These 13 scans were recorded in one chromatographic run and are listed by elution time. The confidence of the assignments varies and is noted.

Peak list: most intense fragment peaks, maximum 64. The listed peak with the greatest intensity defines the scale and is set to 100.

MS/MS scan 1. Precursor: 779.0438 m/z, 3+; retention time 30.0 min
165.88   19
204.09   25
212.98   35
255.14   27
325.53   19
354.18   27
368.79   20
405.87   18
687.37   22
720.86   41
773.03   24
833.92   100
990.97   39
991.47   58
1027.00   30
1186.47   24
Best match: GPGAAGEQPEPGEAVAGGAAEEARR via the M+1 peak
Certainty: 60%
Measured neutral mass: 2334.110 Da (M+1 peak)
Peak annotations: 833.92 [y17^2]; 991.47 [y20^2 iso1]; 720.86 [y15^2]; 990.97 [y20^2]; 354.18 [b5]; 773.03 [precursor-NH3^3]

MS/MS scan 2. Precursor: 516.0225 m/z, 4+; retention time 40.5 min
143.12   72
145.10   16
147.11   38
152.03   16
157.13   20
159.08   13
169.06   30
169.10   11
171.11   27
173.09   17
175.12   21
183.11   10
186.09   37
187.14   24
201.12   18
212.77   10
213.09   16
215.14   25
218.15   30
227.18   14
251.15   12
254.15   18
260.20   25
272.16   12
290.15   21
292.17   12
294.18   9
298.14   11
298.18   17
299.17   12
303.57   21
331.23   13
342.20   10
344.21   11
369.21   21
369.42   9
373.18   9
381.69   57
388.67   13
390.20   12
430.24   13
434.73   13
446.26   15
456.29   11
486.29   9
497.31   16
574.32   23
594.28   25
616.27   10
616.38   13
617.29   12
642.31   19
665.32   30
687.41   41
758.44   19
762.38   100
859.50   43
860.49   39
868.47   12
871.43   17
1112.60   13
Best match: GQILHSQEYKIPAGFQDK via the M+2 peak
Certainty: 90%
Monoisotopic mass: 2058.0534 Da; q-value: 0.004; Taxon: Bos taurus; Measured neutral mass: 2060.061 Da (M+2 peak)
Peak annotations: 762.38 [y7]; 381.69 [y7^2]; 147.11 [y1]; 186.09 [b2]; 169.06 [b2-NH3]; 665.32 [y6]; 594.28 [y5]; 299.17 [b3]; 616.27 [PAGFQD internal]; 373.18 [y7-NH3^2]

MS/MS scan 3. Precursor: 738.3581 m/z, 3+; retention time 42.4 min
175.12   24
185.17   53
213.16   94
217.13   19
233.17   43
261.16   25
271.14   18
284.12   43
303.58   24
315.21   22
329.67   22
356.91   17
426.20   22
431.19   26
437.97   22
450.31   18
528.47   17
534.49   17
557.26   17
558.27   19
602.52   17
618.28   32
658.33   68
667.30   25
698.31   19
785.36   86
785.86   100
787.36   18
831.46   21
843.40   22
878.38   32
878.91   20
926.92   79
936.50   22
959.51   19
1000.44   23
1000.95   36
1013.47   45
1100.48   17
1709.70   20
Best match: VLFPADPEDKSPEEPSGQNR via the M+1 peak
Certainty: 90%
Monoisotopic mass: 2211.0444 Da; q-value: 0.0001; Measured neutral mass: 2212.052 Da (M+1 peak)
Peak annotations: 785.86 [y14^2 iso1]; 213.16 [b2]; 785.36 [y14^2]; 926.92 [y17^2]; 658.33 [y6]; 185.17 [a2]; 1013.47 [y9]; 284.12 [PAD internal]; 233.17 [LF-CO internal]; 878.38 [y16^2]; 618.28 [y17^3]; 431.19 [FPAD internal]; 667.30 [y18^3]; 261.16 [LF internal]; 175.12 [y1]; 1000.44 [y18^2]; 329.67 [y6^2]; 787.36 [y7]; 1100.48 [y10]

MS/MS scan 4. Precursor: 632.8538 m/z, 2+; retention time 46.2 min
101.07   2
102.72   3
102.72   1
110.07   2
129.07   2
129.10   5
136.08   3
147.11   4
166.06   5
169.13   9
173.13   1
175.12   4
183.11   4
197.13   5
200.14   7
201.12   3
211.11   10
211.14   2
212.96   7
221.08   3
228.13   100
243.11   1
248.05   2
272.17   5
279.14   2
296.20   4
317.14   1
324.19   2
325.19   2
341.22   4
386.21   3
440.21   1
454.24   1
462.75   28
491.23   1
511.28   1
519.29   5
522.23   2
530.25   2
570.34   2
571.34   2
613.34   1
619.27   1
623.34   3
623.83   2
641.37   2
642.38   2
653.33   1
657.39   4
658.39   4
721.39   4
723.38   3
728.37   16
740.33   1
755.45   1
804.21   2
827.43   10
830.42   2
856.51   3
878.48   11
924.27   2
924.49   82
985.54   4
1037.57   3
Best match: LNIPVS(fo)QVNPR
Certainty: 90%
Monoisotopic mass: 1263.6935 Da; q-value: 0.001; Measured neutral mass: 1263.693 Da
Peak annotations: 228.13 [b2]; 924.49 [y8]; 462.75 [y8^2]; 728.37 [y6]; 211.11 [b2-NH3]; 827.43 [y7]; 169.13 [PV-CO internal]; 200.14 [a2]; 519.29 [y9^2]; 197.13 [PV internal]; 272.17 [y2]; 341.22 [b3]; 175.12 [y1]; 386.21 [y3]; 1037.57 [y9]; 101.07 [imm Q]; 325.19 [NIP internal]; 211.14 [IP internal]; 324.19 [b3-NH3]; 440.21 [PVS(fo)Q internal]; 613.34 [y5]

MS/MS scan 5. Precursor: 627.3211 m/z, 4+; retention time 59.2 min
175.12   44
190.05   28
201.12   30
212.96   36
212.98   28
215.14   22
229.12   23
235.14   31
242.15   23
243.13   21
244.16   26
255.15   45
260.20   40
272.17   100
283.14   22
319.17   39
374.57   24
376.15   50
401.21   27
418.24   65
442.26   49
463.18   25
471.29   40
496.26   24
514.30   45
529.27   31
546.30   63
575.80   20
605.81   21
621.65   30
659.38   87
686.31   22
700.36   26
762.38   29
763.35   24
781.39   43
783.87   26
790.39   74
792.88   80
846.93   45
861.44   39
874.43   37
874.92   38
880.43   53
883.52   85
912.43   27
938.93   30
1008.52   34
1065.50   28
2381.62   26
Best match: LTIHGKEDEVSPYDYVLQVSGR via the M+1 peak
Certainty: 90%
Monoisotopic mass: 2504.2547 Da; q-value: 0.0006; Taxon: Bos taurus; Measured neutral mass: 2505.255 Da (M+1 peak)
Peak annotations: 659.38 [y6]; 792.88 [b14^2]; 418.24 [y4]; 546.30 [y5]; 376.15 [PYD internal]; 175.12 [y1]; 319.17 [y3]; 529.27 [y5-NH3]; 401.21 [y4-NH3]; 783.87 [b14-H2O^2]; 463.18 [SPYD internal]; 215.14 [b2]

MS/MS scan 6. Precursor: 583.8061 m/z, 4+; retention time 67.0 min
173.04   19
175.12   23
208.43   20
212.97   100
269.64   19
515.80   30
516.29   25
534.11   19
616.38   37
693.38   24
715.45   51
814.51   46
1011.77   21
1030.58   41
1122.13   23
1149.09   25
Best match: ALEDHFSSFGPISEVVVVKDR via the M+1 peak
Certainty: 90%
Monoisotopic mass: 2330.1907 Da; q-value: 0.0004; Taxon: Bos taurus; Measured neutral mass: 2331.195 Da (M+1 peak)
Peak annotations: 715.45 [y6]; 814.51 [y7]; 1030.58 [y9]; 616.38 [y5]; 515.80 [y9^2]; 175.12 [y1]

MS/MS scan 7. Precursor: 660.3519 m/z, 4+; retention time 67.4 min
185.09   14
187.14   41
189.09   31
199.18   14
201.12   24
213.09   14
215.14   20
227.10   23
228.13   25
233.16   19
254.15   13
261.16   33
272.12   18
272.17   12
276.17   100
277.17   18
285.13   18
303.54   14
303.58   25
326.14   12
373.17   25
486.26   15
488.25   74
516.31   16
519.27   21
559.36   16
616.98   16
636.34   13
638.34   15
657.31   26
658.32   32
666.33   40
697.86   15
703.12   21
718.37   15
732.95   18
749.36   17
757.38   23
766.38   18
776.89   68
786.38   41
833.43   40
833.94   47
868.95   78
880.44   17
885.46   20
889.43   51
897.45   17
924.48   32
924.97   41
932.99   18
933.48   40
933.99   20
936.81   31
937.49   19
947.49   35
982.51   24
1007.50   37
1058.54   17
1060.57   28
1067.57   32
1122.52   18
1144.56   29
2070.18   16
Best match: STTTIGLVQALGTHLHQNVFAC(pam)VR via the M+1 peak
Certainty: 85%
Alternatives: STTTIGLVQ(deam)ALGTHLHQNVFAC(pam)VR, 15%
Monoisotopic mass: 2636.3857 Da; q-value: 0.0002; Taxon: Bos taurus; Measured neutral mass: 2637.378 Da (M+1 peak)
Peak annotations (top candidate): 868.95 [y15^2]; 776.89 [y13^2]; 833.94 [y14^2 iso1]; 833.43 [y14^2]; 666.33 [y5]; 1007.50 [y8]; 924.48 [y16-NH3^2]; 1067.57 [y19^2]; 189.09 [b2]; 1144.56 [y9]; 373.17 [b4-H2O]; 982.51 [y17^2]; 519.27 [y4]; 272.12 [b3-H2O]; 932.99 [y16^2]; 697.86 [y11^2]; 638.34 [y23^4]; 486.26 [b5-H2O]

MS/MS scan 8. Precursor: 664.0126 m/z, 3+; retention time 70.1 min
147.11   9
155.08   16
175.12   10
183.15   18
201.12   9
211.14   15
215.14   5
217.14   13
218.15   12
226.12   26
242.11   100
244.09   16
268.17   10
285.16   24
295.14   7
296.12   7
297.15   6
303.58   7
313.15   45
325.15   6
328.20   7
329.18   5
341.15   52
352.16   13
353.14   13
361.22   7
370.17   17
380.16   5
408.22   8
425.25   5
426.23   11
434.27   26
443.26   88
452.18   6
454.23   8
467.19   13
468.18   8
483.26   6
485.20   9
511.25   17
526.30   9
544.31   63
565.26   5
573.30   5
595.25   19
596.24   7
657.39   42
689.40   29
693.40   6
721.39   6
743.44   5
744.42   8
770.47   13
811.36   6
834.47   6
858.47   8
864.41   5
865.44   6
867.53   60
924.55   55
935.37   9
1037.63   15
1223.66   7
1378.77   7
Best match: (fo)-VNAGDQPGADLGPLITPQAK
Certainty: 85%
Monoisotopic mass: 1989.0167 Da; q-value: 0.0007; Taxon: Bos taurus; Measured neutral mass: 1989.016 Da
Peak annotations: 242.11 [b2]; 443.26 [y4]; 544.31 [y5]; 867.53 [y8]; 924.55 [y9]; 341.15 [DQP internal]; 313.15 [b3]; 657.39 [y6]; 689.40 [y14^2]; 226.12 [QP internal]; 434.27 [y8^2]; 285.16 [a3]; 595.25 [b6-H2O]; 183.15 [PL-CO internal]; 511.25 [PGADLG internal]; 370.17 [b4]; 244.09 [DQ internal]; 155.08 [PG internal]; 211.14 [PL internal]; 1037.63 [y10]; 770.47 [y7]; 352.16 [b4-H2O]; 467.19 [b5-H2O]; 353.14 [b4-NH3]; 218.15 [y2]; 426.23 [y4-NH3]; 268.17 [LGP internal]; 526.30 [y5-H2O]; 147.11 [y1]; 485.20 [b5]; 201.12 [y2-NH3]; 744.42 [y15-H2O^2]; 454.23 [PGADL internal]; 328.20 [y3-H2O]; 295.14 [b3-H2O]; 296.12 [b3-NH3]; 297.15 [PQA internal]; 329.18 [y3-NH3]; 425.25 [y4-H2O]; 215.14 [IT internal]

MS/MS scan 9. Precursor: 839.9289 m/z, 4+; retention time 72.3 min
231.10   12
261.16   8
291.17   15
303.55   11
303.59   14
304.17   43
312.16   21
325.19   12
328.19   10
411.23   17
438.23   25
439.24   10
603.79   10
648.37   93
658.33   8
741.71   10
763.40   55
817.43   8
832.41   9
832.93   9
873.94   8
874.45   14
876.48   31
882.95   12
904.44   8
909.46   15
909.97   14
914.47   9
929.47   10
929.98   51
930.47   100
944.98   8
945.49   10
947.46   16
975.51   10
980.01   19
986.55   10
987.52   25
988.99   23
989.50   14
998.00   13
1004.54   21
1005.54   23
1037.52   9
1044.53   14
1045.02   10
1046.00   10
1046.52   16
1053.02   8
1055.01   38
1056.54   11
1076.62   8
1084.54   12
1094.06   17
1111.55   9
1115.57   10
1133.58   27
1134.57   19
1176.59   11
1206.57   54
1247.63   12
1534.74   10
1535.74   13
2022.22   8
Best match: GFVLGPIHKNQEDDLTETNLEQIDPIFGSK via the M+2 peak
Certainty: 90%
Monoisotopic mass: 3353.6780 Da; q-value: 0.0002; Taxon: Bos taurus; Measured neutral mass: 3355.686 Da (M+2 peak)
Peak annotations: 648.37 [y6]; 763.40 [y7]; 304.17 [b3]; 1055.01 [b19^2]; 876.48 [y8]; 1133.58 [y10]; 987.52 [y9-NH3]; 438.23 [y4]; 1005.54 [y9 iso1]; 988.99 [b18-H2O^2]; 1004.54 [y9]; 947.46 [b17^2]; 1046.52 [b19-NH3^2]; 291.17 [y3]; 874.45 [b16-H2O^2 iso1]; 998.00 [b18^2]; 882.95 [b16^2]; 231.10 [TE internal]; 1115.57 [y10-H2O]; 1046.00 [b19-H2O^2]; 1111.55 [b20^2]; 832.41 [b15^2]; 873.94 [b16-H2O^2]

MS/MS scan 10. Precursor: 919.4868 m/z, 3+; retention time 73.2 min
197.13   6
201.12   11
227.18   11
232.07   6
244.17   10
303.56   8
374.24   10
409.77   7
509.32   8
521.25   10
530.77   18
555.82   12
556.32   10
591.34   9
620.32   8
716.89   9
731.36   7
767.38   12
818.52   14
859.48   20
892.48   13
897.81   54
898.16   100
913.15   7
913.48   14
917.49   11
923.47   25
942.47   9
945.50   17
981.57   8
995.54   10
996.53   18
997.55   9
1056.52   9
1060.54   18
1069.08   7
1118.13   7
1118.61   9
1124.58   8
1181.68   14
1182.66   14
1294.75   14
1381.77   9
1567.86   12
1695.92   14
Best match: RPVGVPLVYEALSWQHGVFVGAAM(ox)R via the M+1 peak
Certainty: 80%
Alternatives: RPVGVPLVYEALSWQ(deam)HGVFVGAAM(ox)R, 5%
Taxon: Bos taurus; Measured neutral mass: 2755.439 Da (M+1 peak)
Peak annotations (top candidate): 923.47 [y9]; 859.48 [y9-CH4SO]; 530.77 [y10^2]; 1060.54 [y10]; 945.50 [b17^2]; 1181.68 [b11]; 913.48 [precursor-NH3^3]; 1294.75 [b12]; 818.52 [b8]; 1695.92 [b15]; 555.82 [b10^2]; 1567.86 [b14]; 767.38 [y7]; 201.12 [LS internal]; 521.25 [y5]; 1381.77 [b13]; 591.34 [b11^2]; 620.32 [y6]; 509.32 [b5]; 981.57 [b9]; 913.15 [precursor-H2O^3]; 409.77 [b8^2]; 731.36 [y13^2]; 197.13 [PV internal]

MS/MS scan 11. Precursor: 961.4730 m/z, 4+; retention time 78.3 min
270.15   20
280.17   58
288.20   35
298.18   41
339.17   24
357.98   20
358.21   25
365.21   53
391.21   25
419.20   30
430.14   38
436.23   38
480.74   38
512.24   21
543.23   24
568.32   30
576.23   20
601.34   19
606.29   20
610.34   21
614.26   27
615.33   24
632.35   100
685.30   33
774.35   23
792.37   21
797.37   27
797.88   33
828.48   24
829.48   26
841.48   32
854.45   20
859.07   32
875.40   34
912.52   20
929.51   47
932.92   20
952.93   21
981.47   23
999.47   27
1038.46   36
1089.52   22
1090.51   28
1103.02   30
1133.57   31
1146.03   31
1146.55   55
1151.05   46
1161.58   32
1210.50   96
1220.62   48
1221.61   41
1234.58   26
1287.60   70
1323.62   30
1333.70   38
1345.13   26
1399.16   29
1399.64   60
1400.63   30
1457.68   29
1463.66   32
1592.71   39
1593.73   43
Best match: QHGIPVPVTPKN(deam)PWSMDENLMHISYEAGILENPK
Certainty: 50%
Alternatives: QHGIPVPVTPKNPWSMDEN(deam)LMHISYEAGILENPK, 35%
Taxon: Bos taurus; Measured neutral mass: 3841.863 Da
Peak annotations (top candidate): 632.35 [b6]; 1287.60 [y22^2]; 280.17 [PVT-H2O internal]; 365.21 [b7^2]; 1220.62 [y11]; 929.51 [b9]; 298.18 [PVT internal]; 1333.70 [y12]; 436.23 [b4]; 841.48 [y8]; 1146.03 [y20^2]; 1133.57 [y10]; 1400.63 [y24-NH3^2]; 419.20 [b4-NH3]; 1457.68 [y25^2]; 999.47 [b18-NH3^2]; 1345.13 [y23^2]; 358.21 [y3]; 615.33 [b6-NH3]; 828.48 [b8]

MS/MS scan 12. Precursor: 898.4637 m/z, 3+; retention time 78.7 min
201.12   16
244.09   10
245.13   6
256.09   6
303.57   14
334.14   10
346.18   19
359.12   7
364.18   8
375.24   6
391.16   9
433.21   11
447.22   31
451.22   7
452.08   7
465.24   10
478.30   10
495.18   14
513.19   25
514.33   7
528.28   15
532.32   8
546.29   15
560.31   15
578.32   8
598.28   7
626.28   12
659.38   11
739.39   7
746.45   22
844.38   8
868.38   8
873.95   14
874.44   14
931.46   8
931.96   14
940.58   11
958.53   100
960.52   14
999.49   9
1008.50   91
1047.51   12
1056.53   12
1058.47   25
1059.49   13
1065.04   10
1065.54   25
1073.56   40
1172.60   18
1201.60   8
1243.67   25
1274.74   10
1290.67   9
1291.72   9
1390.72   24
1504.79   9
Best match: VTYSLLPGN(deam)GADIFAVDPDSGKVTVR via the M+1 peak
Certainty: 90%
Monoisotopic mass: 2691.3756 Da; Taxon: Bos taurus; Measured neutral mass: 2692.369 Da (M+1 peak)
Peak annotations: 958.53 [y9]; 1008.50 [y20^2]; 1073.56 [y10]; 447.22 [ADIF internal]; 1065.54 [y21^2 iso1]; 513.19 [PGN(deam)GAD internal]; 1243.67 [y12]; 1390.72 [y13]; 746.45 [y7]; 346.18 [b3-H2O]; 201.12 [b2]; 528.28 [y10-H2O^2]; 546.29 [b5-H2O]; 873.95 [y17^2]; 931.96 [y18^2 iso1]; 1056.53 [b11-H2O]; 433.21 [b4-H2O]; 659.38 [b6-H2O]; 244.09 [N(deam)GA internal]; 465.24 [TYSL internal]; 1065.04 [y21^2]; 999.49 [y20-H2O^2]; 931.46 [y18^2]; 1201.60 [b24-NH3^2]; 364.18 [b3]; 451.22 [b4]; 359.12 [N(deam)GAD internal]; 375.24 [y3]

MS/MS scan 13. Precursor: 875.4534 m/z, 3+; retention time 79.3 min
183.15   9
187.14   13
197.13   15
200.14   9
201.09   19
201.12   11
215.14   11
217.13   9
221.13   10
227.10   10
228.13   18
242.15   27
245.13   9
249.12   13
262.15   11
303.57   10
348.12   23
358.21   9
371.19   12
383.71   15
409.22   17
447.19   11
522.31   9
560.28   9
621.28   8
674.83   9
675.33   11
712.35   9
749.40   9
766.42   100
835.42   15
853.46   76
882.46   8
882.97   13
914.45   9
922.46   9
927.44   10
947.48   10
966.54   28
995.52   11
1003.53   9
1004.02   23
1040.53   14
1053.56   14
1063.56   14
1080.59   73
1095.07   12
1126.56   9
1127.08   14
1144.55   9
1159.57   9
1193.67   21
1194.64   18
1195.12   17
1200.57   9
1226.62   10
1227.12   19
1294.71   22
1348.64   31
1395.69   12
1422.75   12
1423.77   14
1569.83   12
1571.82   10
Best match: AVAEM(ox)VLEGHFQ(deam)TINLSPFLFSR via the M+1 peak
Certainty: 85%
Alternatives: AVAEM(ox)VLEGHFQTINLSPFLFSR via the M+2 peak, 5%
Monoisotopic mass: 2622.3152 Da; Taxon: Bos taurus; Measured neutral mass: 2623.338 Da (M+1 peak)
Peak annotations (top candidate): 766.42 [y6]; 853.46 [y7]; 1080.59 [y9]; 966.54 [y8]; 242.15 [b3]; 1004.02 [y17^2]; 1294.71 [y11]; 1193.67 [y10]; 201.09 [AE internal]; 1227.12 [y21^2]; 228.13 [IN internal]; 409.22 [y3]; 1195.12 [y21-CH4SO^2]; 197.13 [TI-H2O internal]; 383.71 [y6^2]; 1053.56 [y18^2]; 1127.08 [y19^2]; 1423.77 [y12]; 1063.56 [y9-NH3]; 187.14 [TI-CO internal]; 882.97 [y15^2]; 371.19 [b4]; 1095.07 [y19-CH4SO^2]; 201.12 [LS internal]; 215.14 [TI internal]; 447.19 [VAEM(ox) internal]; 262.15 [y2]; 995.52 [y17-NH3^2]; 947.48 [y16^2]; 200.14 [IN-CO internal]; 749.40 [y6-NH3]; 1200.57 [b11]; 358.21 [PFL internal]; 245.13 [y2-NH3]; 522.31 [y4]

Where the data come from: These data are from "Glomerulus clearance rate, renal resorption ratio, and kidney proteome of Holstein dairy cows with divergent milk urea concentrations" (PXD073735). Derived from Bos taurus. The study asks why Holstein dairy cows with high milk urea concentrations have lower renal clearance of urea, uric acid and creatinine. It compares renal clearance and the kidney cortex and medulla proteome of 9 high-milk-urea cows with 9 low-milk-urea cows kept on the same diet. Experimental condition: strain: German Holstein; material: kidney cortex and medulla; medium: total mixed ration, 15% crude protein. Digestion was done with trypsin. Spectra from Q Exactive HF.